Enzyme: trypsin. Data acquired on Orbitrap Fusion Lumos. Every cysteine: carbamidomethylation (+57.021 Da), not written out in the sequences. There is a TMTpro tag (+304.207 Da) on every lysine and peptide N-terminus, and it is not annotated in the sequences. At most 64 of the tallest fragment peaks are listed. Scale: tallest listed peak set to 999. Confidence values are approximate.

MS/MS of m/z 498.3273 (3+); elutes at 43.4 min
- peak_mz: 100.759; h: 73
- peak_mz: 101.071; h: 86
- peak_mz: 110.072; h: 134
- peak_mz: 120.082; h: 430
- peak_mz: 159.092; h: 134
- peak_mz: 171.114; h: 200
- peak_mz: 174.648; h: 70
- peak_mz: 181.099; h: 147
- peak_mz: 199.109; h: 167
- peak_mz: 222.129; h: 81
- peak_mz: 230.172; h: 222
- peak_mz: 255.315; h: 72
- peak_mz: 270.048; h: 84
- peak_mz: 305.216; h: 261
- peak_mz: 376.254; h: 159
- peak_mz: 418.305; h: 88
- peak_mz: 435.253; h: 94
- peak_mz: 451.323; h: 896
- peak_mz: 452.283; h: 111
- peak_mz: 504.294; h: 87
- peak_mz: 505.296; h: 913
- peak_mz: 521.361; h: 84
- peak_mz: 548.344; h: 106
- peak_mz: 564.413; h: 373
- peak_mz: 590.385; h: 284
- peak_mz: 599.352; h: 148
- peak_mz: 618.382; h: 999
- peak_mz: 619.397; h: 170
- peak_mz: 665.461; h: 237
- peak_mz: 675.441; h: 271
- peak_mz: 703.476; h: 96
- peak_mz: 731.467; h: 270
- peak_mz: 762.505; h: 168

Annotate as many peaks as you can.
171.11 = int. PT-CO, 181.10 = int. PT-H2O, 199.11 = int. PT, 305.22 = tag ion, 376.25 = b1, 451.32 = y1, 505.30 = b2, 564.41 = y2, 590.39 = a3, 618.38 = b3, 665.46 = y3, 703.48 = a4, 731.47 = b4, 762.51 = y4

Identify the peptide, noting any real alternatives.
AELLPTIK
Estimated confidence: firm

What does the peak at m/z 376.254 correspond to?
The identity of the m/z 376.254 peak is b1: the first residue (A), charge 1+.

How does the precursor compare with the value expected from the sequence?
Using the theoretical m/z of 498.3247, one obtains an error of +5.3 ppm.